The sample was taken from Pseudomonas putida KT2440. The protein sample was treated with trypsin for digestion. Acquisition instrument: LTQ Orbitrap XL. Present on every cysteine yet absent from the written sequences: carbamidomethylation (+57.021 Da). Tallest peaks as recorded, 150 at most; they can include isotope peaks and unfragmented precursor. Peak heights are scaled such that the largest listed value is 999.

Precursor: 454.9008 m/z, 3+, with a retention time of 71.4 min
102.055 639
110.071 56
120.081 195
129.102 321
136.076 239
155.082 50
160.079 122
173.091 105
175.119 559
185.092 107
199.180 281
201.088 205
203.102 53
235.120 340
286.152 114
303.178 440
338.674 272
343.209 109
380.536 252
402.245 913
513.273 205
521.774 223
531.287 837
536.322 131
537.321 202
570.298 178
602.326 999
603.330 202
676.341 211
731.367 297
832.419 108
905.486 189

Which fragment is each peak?
602.326 → y5
402.245 → y3
102.055 → Imm-E
175.119 → y1
303.178 → y2
731.367 → y6
201.088 → int(EA)
513.273 → b6-H2O
603.330 → y5 isotope
286.152 → y2-NH3
832.419 → b9
185.092 → int(TT-H2O)
173.091 → int(EA-CO)
203.102 → int(TT)

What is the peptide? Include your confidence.
GGTTTLTEAEVQR - 0.99

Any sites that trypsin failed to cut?
No.

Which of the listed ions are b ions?
b9.